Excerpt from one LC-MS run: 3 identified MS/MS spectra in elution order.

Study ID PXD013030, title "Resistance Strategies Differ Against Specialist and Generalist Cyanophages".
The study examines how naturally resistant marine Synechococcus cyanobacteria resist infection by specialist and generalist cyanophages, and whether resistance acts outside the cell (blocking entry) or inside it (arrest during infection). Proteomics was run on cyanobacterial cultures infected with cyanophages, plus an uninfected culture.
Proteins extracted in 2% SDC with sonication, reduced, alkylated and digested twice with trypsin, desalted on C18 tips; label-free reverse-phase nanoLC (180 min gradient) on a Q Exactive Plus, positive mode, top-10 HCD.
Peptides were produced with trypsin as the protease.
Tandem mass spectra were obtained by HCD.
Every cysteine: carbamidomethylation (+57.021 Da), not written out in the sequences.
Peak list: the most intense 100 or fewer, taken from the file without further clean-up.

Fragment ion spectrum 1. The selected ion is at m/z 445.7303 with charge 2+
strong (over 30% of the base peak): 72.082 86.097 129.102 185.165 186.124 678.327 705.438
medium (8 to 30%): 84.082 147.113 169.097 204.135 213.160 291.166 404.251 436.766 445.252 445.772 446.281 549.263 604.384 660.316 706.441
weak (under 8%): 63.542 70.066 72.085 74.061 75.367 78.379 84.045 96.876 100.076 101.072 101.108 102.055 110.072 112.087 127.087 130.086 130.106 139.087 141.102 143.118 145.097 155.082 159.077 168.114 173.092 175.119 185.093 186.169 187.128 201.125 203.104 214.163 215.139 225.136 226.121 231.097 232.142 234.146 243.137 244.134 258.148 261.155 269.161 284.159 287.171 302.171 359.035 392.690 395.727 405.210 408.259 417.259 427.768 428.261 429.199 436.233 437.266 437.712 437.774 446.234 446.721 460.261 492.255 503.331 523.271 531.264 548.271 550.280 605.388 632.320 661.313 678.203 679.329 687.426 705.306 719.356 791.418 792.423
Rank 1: VLEGSGSNK 0.90
PTMs: none
Elemental formula: C36H63N11O15
Bonds covered: 5 of 8
Identified fragments:
| m/z | ion |
|---|---|
| 129.102 | y1-H2O+ |
| 185.165 | a2+ |
| 72.082 | immonium V |
| 86.097 | immonium L/I |
| 84.082 | immonium K-NH3 |
| 213.160 | b2+ |
| 549.263 | y6+ |
| 147.113 | y1+ |
| 130.086 | y1-NH3+ |
| 130.106 | y1-H2O+ isotope |
| 186.169 | a2+ isotope |
| 84.045 | immonium E-H2O |
| 261.155 | y2+ |
| 405.210 | y4+ |
| 214.163 | b2+ isotope |
| 102.055 | immonium E |
| 101.108 | immonium K |

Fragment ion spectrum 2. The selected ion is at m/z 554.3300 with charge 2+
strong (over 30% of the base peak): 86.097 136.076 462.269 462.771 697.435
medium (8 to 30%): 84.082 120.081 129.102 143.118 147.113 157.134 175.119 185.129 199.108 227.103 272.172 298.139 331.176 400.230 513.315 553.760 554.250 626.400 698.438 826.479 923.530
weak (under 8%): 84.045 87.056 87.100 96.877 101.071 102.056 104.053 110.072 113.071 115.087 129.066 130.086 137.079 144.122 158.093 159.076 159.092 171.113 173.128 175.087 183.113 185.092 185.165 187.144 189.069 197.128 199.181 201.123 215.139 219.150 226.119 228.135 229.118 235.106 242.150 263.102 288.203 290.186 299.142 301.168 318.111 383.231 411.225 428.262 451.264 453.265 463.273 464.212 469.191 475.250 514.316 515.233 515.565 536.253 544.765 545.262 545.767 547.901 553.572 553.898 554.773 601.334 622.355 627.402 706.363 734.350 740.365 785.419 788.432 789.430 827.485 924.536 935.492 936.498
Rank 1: ALPEALLQPR 0.99
PTMs: none
Elemental formula: C50H86N14O14
Bonds covered: 8 of 9
Identified fragments:
| m/z | ion |
|---|---|
| 462.269 | y8++ |
| 86.097 | immonium L/I |
| 697.435 | y6+ |
| 462.771 | y8++ isotope |
| 227.103 | int(PE) |
| 157.134 | a2+ |
| 923.530 | y8+ |
| 826.479 | y7+ |
| 513.315 | y4+ |
| 199.108 | int(PE-CO) |
| 175.119 | y1+ |
| 298.139 | int(PEA) |
| 626.400 | y5+ |
| 185.129 | b2+ |
| 698.438 | y6+ isotope |
| 272.172 | y2+ |
| 400.230 | y3+ |
| 924.536 | y8+ isotope |
| 101.071 | immonium Q |
| 84.045 | immonium E-H2O |
| 411.225 | b4+ |
| 102.056 | immonium E |
| 827.485 | y7+ isotope |
| 463.273 | y8++ 2nd isotope |
| 453.265 | y8-H2O++ |
| 383.231 | a4+ |
| 226.119 | int(QP) |
| 627.402 | y5+ isotope |
| 242.150 | int(LQ) |
| 87.100 | immonium L/I isotope |
| 158.093 | y1-NH3+ |
| 514.316 | y4+ isotope |
| 299.142 | int(PEA) isotope |

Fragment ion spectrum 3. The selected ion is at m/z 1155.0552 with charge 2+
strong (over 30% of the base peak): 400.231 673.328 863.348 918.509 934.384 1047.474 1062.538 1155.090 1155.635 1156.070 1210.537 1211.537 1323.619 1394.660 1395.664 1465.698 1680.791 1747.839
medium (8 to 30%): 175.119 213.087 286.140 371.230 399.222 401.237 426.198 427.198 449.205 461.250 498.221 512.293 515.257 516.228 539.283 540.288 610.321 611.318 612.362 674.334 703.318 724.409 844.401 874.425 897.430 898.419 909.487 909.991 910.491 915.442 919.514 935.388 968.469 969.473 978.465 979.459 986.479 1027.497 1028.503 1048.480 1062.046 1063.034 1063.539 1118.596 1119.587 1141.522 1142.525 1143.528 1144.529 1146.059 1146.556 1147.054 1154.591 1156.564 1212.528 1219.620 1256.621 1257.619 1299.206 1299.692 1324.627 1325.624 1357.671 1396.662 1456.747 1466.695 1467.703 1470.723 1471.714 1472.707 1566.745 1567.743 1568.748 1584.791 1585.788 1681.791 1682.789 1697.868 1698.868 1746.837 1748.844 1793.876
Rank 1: LADDTLNTAALYLACGMDPQR 0.99
PTMs: only the fixed ones
Elemental formula: C97H157N27O34S2
Bonds covered: 14 of 20
Identified fragments:
| m/z | ion |
|---|---|
| 400.231 | y3+ |
| 1210.537 | y10+ |
| 1394.660 | y12+ |
| 934.384 | y8+ |
| 1047.474 | y9+ |
| 1395.664 | y12+ isotope |
| 1323.619 | y11+ |
| 1211.537 | y10+ isotope |
| 1465.698 | y13+ |
| 1680.791 | y15+ |
| 863.348 | y7+ |
| 175.119 | y1+ |
| 1681.791 | y15+ isotope |
| 1324.627 | y11+ isotope |
| 1466.695 | y13+ isotope |
| 1566.745 | y14+ |
| 1567.743 | y14+ isotope |
| 1048.480 | y9+ isotope |
| 935.388 | y8+ isotope |
| 516.228 | b5+ |
| 703.318 | y6+ |
| 1396.662 | y12+ 2nd isotope |
| 401.237 | y3+ isotope |
| 498.221 | b5-H2O+ |
| 1682.789 | y15+ 2nd isotope |
| 1568.748 | y14+ 2nd isotope |
| 898.419 | b9-NH3+ |
| 968.469 | b10-H2O+ |
| 986.479 | b10+ |
| 915.442 | b9+ |
| 969.473 | b10-H2O+ isotope |
| 515.257 | y4+ |
| 897.430 | y16++ |
| 213.087 | int(DP) |
| 844.401 | b8+ |
| 1325.624 | y11+ 2nd isotope |
| 1467.703 | y13+ 2nd isotope |
| 1793.876 | y16+ |